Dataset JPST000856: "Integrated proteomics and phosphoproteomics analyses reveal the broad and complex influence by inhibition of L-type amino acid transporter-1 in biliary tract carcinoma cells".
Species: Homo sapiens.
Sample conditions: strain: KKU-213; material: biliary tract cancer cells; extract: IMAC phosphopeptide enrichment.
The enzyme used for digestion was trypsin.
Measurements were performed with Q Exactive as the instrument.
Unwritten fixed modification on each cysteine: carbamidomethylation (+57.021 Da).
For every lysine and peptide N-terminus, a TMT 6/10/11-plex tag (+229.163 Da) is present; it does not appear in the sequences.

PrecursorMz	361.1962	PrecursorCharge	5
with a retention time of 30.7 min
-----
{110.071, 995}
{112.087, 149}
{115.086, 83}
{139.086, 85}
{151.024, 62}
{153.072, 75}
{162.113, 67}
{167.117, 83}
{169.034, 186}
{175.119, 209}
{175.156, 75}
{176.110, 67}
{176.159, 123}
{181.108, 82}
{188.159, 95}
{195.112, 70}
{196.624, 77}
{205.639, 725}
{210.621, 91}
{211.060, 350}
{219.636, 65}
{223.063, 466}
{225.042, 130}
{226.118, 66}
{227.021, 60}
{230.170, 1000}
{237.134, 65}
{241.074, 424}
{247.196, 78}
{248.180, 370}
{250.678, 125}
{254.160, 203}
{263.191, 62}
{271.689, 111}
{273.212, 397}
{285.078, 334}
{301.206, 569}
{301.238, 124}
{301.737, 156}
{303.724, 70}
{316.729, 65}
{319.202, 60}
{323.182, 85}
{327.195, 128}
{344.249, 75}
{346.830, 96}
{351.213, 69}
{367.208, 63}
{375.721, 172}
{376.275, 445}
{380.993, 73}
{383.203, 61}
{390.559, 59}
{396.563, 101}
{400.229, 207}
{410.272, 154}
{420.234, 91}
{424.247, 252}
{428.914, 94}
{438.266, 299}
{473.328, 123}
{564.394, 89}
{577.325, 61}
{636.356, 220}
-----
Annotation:
y1 +R: 175.12
y3 +PQ: 400.23
y5^2 +PR: 327.20
y6^2 +P: 375.72
y7^2 +P: 424.25
b1 +A: 301.21
b2 +H: 438.27
b2^2: 219.64
y3-NH3: 383.20
y5-NH3: 636.36
y6-NH3^2: 367.21
a1: 273.21
a2: 410.27
internal PPR: 351.21
immonium H: 110.07
immonium R-NH3: 112.09
intact tag: 230.17
Top candidate: AHPPRS[Phospho]PPPRPQR
Certainty: very high, 99%
Runners-up: -
Molecular formula: C73[13C]4H126N26[15N]O21P; Calculated mass: 1800.9464 Da; Error: -1.0 ppm; Intensity explained: 43%; Neutral mass: 1800.945 Da; Order taken from the database: P3-S6, P9-R10, P11-Q12